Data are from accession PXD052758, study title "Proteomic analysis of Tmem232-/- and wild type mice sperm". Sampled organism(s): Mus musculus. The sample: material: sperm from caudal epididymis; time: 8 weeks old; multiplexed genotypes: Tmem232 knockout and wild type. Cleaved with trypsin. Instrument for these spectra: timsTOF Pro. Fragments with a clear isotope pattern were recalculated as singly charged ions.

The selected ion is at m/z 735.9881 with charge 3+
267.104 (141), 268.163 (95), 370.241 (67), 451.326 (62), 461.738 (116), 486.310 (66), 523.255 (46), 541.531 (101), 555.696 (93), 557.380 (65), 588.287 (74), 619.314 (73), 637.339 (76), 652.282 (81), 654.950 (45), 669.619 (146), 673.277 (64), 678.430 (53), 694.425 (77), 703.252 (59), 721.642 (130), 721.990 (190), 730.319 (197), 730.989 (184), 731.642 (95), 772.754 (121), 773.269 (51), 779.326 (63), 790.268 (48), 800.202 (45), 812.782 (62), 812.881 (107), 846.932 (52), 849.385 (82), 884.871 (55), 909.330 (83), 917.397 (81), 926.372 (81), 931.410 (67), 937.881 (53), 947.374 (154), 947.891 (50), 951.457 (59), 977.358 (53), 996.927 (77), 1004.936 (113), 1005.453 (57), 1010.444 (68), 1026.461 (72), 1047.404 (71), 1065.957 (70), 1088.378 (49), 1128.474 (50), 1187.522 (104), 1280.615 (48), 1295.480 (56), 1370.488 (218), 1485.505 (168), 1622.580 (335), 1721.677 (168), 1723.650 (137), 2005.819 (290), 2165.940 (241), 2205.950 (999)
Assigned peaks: y2-H2O (267.104), y6 (703.252), precursor-NH3+++ (730.319), y8-H2O (909.330), y16-H2O++ (937.881), y11-H2O (1295.480), y12 (1370.488), y13 (1485.505), y14 (1622.580), y15 (1721.677), y17 (2005.819), precursor (2205.950)
Proposed sequence: TVIK[+43.0058]VHDGPC[+57.0215]EHSSDESEH 35%
Neutral mass: 2204.942 Da